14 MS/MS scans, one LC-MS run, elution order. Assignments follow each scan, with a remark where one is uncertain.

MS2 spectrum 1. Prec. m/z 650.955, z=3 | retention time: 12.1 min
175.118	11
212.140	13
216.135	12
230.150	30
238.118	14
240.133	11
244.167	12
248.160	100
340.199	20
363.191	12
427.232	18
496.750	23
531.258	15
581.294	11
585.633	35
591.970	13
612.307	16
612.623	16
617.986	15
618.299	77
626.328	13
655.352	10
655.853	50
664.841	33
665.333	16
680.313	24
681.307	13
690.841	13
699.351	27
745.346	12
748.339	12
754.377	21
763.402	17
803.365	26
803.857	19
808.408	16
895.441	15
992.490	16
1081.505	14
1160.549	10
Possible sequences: {"AGTKS[Phospho]PAVS[Phospho]PSKTSEDTK": 0.95}
Modifications: phosphorylation on S5 and phosphorylation on S9; Explained intensity: 53%; Order not shown by the fragments: A1-S9, T13-E15, T17-K18
Peak identities: SK internal 216.135; y2-H2O 230.150; y2 248.160; b4-H2O 340.199; y3 363.191; b5-H3PO4 427.232; y9^2 496.750; y10-H3PO4^2 531.258; precursor-H3PO4^3 618.299; y13-H3PO4^2 664.841; y6 680.313; y14-H3PO4^2 748.339; b16-H3PO4^2 803.365; y7 808.408; y8 895.441; y9 992.490

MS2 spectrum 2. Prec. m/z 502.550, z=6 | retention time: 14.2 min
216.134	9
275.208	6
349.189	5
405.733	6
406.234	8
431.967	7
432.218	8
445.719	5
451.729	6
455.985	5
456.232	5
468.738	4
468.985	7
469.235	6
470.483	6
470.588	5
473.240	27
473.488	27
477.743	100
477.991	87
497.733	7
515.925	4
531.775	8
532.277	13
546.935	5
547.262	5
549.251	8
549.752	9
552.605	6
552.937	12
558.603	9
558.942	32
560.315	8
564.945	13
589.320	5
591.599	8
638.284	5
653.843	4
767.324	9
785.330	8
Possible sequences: {"EGKPEDEVEPEDEEKS[Phospho]DEDEKPDKK": 0.60, "anything else": 0.40}
Peak identities: y2 275.208; b6-H2O 638.284; b7-H2O 767.324; b7 785.330

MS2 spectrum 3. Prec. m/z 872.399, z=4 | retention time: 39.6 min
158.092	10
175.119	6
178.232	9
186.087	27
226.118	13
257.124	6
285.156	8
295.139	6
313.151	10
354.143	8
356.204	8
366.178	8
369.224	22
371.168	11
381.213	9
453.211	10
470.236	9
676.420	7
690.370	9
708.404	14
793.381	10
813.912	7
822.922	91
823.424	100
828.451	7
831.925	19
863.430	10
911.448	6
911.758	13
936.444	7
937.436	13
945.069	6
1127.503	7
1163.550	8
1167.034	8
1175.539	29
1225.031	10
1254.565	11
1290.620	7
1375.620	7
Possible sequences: {"NAGQVVSPQSAPAC[Carbamidomethyl]AENKNDVSRENS[Phospho]TVDFSK": 0.20, "NAGQVVSPQSAPAC[Carbamidomethyl]AENKNDVS[Phospho]RENSTVDFSK": 0.15, "NAGQVVSPQSAPAC[Carbamidomethyl]AENKNDVSRENST[Phospho]VDFSK": 0.15, "anything else": 0.50}
These differ only in where the modification sits.
Peak identities for the leading candidate: a2 158.092; b2 186.087; AGQ internal 257.124; GQV internal 285.156; SPQ-H2O internal 295.139; SPQ internal 313.151; b4-NH3 354.143; b4 371.168; y3 381.213; b5-NH3 453.211; b5 470.236; b9-H2O 863.430; y16-H3PO4^2 911.448; y21-H3PO4^2 1175.539; y23-H3PO4^2 1254.565

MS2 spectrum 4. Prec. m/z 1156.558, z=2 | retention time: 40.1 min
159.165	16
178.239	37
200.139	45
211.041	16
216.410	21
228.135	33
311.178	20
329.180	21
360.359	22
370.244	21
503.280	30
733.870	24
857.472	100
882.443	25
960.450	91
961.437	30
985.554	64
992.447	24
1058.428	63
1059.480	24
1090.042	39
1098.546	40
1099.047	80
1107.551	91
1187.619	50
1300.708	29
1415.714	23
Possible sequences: {"NLTSSS[Phospho]LNDISDKPEKDQLK": 0.30, "NLTS[Phospho]SSLNDISDKPEKDQLK": 0.30, "NLTSS[Phospho]SLNDISDKPEKDQLK": 0.25}
These differ only in where the modification sits.
Peak identities for the leading candidate: a2 200.139; b2 228.135; b3 329.180; y3-H2O 370.244; y4 503.280; y7 857.472; y8 985.554; precursor-H3PO4^2 1107.551; y10 1187.619; y11 1300.708; y12 1415.714

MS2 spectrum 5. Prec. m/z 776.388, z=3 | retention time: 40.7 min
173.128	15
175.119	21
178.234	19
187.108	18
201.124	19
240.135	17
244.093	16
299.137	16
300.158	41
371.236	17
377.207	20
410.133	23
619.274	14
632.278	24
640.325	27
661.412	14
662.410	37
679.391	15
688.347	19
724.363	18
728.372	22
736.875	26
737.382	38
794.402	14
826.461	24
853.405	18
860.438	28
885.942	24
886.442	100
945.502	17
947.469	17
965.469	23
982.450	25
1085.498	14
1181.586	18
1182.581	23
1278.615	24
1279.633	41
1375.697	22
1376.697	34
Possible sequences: {"LADVSAPSGGPPPPHSPYSGPPSR": 0.90}
Modifications: none; Explained intensity: 39%; Order not shown by the fragments: L1-D3, V4-A6, P7-G10, P14-H15, P17-S23
Peak identities: y1 175.119; PSGG internal 299.137; b3 300.158; y13^2 688.347; y14-NH3^2 728.372; y14^2 736.875; y14^2 M+1 737.382; y8 860.438; y18^2 885.942; y9 947.469; y11 1181.586; y11 M+1 1182.581; y12 1278.615; y13 1375.697; y13 M+1 1376.697

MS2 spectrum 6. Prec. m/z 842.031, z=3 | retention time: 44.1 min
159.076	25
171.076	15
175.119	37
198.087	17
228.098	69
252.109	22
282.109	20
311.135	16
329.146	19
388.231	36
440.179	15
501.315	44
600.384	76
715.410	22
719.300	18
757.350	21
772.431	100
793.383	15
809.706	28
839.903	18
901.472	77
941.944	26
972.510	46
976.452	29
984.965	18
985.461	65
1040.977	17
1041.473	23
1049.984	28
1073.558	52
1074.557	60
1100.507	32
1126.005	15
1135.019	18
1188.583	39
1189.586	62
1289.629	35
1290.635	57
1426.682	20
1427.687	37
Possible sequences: {"SAS[Phospho]TESGFHNHTDTAEGDVLAAAR": 0.80, "SAST[Phospho]ESGFHNHTDTAEGDVLAAAR": 0.15}
These differ only in where the modification sits.
Peak identities for the leading candidate: b2 159.076; y1 175.119; b3-H3PO4 228.098; HN internal 252.109; b4-H3PO4 329.146; y4 388.231; y5 501.315; y6 600.384; y7 715.410; y8 772.431; y9 901.472; y10 972.510; y19-NH3^2 976.452; y19^2 984.965; y20-NH3^2 1040.977; y20-NH3^2 M+1 1041.473; y11 1073.558; y11 M+1 1074.557; y12 1188.583; y13 1289.629; y14 1426.682

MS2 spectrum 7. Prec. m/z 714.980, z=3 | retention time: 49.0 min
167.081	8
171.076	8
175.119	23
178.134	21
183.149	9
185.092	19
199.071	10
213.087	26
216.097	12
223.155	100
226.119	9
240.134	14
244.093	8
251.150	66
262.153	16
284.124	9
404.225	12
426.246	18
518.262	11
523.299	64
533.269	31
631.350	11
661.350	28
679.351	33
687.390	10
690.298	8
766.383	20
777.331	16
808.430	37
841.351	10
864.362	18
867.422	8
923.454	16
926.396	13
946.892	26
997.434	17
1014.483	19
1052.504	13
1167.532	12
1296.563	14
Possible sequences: {"LPSYGLC[Carbamidomethyl]ESGNTSSS[Phospho]PPGPR": 0.90}
Modifications: carbamidomethylation on C7 and phosphorylation on S15; Explained intensity: 30%; Order not shown by the fragments: L1-G5, C7-T12, P17-P19
Peak identities: y1 175.119; a2 183.149; y5^2 262.153; y4 426.246; b5 518.262; y5 523.299; b6 631.350; y7-H3PO4 679.351; y6 690.298; y8-H3PO4 766.383; y7 777.331; y8 864.362

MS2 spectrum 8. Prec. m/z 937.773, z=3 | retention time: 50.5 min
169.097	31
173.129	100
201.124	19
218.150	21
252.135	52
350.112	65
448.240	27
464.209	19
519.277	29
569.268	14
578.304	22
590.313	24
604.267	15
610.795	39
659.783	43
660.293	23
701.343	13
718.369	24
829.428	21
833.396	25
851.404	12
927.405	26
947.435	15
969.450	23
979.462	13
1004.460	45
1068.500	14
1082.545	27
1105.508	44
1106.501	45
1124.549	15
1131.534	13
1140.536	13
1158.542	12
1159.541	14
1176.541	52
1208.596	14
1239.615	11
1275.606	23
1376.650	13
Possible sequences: {"TVPAT[Phospho]PPRTGS[Phospho]PLTVATGNDQAATEAK": 0.90}
Modifications: phosphorylation on T5 and phosphorylation on S11; Explained intensity: 61%; Order not shown by the fragments: T1-V2, P3-T5, P6-L13, T24-E25, A26-K27
Peak identities: PA internal 169.097; a2 173.129; b2 201.124; y2 218.150; PAT[Phospho] internal 350.112; y4 448.240; y5 519.277; y6 590.313; y7-NH3 701.343; y7 718.369; y8 833.396; y9 947.435; y10 1004.460; y22-H3PO4^2 1082.545; y11 1105.508; y22^2 1131.534; y12-H2O 1158.542; y12-NH3 1159.541; y12 1176.541; y24-H3PO4^2 1208.596; y13 1275.606; y14 1376.650

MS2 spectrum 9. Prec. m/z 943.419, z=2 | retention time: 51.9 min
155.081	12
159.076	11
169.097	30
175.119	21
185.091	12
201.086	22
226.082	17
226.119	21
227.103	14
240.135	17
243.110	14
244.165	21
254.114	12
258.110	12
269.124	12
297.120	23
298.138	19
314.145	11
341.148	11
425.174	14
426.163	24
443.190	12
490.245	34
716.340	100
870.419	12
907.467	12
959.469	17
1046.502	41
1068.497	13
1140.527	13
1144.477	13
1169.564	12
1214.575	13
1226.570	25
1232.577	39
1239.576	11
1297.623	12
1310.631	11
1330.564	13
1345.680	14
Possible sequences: {"QNAEIWSSTEETVS[Phospho]PK": 0.70, "QNAEIWSSTEET[Phospho]VSPK": 0.10, "QNAEIWSS[Phospho]TEETVSPK": 0.05, "anything else": 0.15}
These differ only in where the modification sits.
Peak identities for the leading candidate: b2-NH3 226.082; b2 243.110; y2 244.165; b3-NH3 297.120; b3 314.145; b4-H2O 425.174; b4-NH3 426.163; b4 443.190; y9-H3PO4 959.469; y10-H3PO4 1046.502; y10 1144.477; y11-H3PO4 1232.577; y11 1330.564; y12-H3PO4 1345.680

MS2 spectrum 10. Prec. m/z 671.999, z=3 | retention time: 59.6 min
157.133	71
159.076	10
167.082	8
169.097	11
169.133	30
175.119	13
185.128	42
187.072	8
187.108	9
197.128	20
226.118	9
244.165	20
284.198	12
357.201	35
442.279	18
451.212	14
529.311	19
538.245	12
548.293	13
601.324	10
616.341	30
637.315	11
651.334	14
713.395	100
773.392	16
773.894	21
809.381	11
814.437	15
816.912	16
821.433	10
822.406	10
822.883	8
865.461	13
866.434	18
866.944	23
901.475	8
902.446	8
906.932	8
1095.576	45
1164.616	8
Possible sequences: {"AIVSPFHS[Phospho]PPSTPSSPGIR": 0.99}
Modifications: phosphorylation on S8; Explained intensity: 67%; Order not shown by the fragments: A1-I2, S4-S8, P16-I18
Peak identities: a2 157.133; VS-H2O internal 169.097; y1 175.119; b2 185.128; VS internal 187.108; b3 284.198; y7^2 357.201; y4 442.279; y5 529.311; y11^2 548.293; y6 616.341; y13-H3PO4^2 651.334; y7 713.395; y15-H3PO4^2 773.392; y15-H3PO4^2 M+1 773.894; y8 814.437; y16-H3PO4^2 816.912; b8-H3PO4 821.433; y9 901.475; y11 1095.576

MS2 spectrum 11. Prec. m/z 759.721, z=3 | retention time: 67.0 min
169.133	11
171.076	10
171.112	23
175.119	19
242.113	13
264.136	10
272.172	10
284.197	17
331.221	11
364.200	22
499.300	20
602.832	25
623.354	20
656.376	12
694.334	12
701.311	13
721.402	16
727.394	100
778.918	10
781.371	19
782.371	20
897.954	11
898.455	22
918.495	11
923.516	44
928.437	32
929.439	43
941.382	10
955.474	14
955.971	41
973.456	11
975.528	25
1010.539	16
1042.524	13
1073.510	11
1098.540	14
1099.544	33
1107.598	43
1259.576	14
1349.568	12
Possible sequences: {"KASGPLS[Phospho]PPTGPPSPVPMGPAVR": 0.75, "KAS[Phospho]GPLSPPTGPPSPVPMGPAVR": 0.15}
These differ only in where the modification sits.
Peak identities for the leading candidate: AV internal 171.112; y1 175.119; SGP internal 242.113; y7^2 364.200; y5 499.300; y12^2 602.832; b7-H3PO4 623.354; y7 727.394; y16^2 778.918; y9 923.516; b11-H3PO4 975.528; y10 1010.539; b11 1073.510; y11 1107.598

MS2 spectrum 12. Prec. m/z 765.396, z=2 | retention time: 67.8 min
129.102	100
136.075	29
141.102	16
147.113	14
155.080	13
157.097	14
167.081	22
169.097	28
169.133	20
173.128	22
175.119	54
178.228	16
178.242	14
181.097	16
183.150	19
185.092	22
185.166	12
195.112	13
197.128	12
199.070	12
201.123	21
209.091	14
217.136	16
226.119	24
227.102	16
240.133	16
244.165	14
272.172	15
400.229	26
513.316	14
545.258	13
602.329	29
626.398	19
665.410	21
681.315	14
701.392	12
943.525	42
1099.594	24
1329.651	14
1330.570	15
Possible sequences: {"VTDDGVELVAENLR": 0.90}
Modifications: none; Explained intensity: 26%; Order not shown by the fragments: V1-T2, G5-V6, E7-L8, A10-L13
Peak identities: a2 173.128; y1 175.119; b2 201.123; y5 602.329; y6 701.392; y8 943.525; y10 1099.594; y12 1329.651

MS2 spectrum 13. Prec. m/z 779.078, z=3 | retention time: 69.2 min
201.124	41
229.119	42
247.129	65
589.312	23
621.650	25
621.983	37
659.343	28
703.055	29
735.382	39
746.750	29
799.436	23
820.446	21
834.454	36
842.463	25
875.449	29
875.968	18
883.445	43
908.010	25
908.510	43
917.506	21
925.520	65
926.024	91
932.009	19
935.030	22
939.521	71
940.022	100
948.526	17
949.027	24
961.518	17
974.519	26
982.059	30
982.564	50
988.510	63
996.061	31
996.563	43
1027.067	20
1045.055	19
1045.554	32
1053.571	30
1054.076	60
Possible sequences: {"KGPAS[Phospho]PTRPAAPRPTEAPLLDL": 0.60, "anything else": 0.40}
Peak identities: y2-H2O 229.119; y2 247.129; b17-H3PO4^2 834.454; b17^2 883.445; y17^2 908.010; y17^2 M+1 908.510; b19-H3PO4^2 939.521; b19-H3PO4^2 M+1 940.022; b19^2 988.510; b20-H3PO4^2 996.061; b20-H3PO4^2 M+1 996.563; b20^2 1045.055; b20^2 M+1 1045.554; b21-H3PO4^2 1053.571; b21-H3PO4^2 M+1 1054.076

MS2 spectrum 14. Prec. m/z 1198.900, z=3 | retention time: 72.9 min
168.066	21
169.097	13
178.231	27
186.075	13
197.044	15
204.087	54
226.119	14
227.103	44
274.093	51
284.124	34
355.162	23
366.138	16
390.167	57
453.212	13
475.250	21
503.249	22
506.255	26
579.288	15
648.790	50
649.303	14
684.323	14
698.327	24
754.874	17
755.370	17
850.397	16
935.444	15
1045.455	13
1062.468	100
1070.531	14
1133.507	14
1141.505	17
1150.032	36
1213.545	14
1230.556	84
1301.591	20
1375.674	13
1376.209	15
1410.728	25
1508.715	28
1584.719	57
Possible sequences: {"S[Phospho]LHTASPSHGIQVLPEYLPADAPAPDQTDSSGQK": 0.55, "SLHTAS[Phospho]PSHGIQVLPEYLPADAPAPDQTDSSGQK": 0.25, "SLHT[Phospho]ASPSHGIQVLPEYLPADAPAPDQTDSSGQK": 0.05}
These differ only in where the modification sits.
Peak identities for the leading candidate: PA internal 169.097; PE internal 227.103; PAD internal 284.124; PADA internal 355.162; PEY internal 390.167; LPEY internal 503.249; y5 506.255; b6-H3PO4 579.288; b12^2 648.790; b13^2 698.327; b14^2 754.874; b14^2 M+1 755.370; y8 850.397; y10-NH3 1045.455; y10 1062.468; b11-H3PO4 1070.531; y11 1133.507; y12-NH3 1213.545; y12 1230.556; y13 1301.591; b14-H3PO4 1410.728; b14 1508.715; y16 1584.719

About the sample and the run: Taxon: Mus musculus. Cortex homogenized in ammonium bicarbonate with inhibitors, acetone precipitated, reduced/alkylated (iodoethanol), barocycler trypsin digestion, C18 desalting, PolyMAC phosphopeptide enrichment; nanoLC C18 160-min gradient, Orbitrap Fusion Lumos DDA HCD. Experimental condition: strain: C57; material: sensorimotor cortex homogenate; treatment: alpha-synuclein preformed fibrils; time: 3 months post-injection; extract: phosphopeptide enrichment (PolyMAC). The protein sample was treated with trypsin for digestion. Instrument: Orbitrap Fusion Lumos, HCD.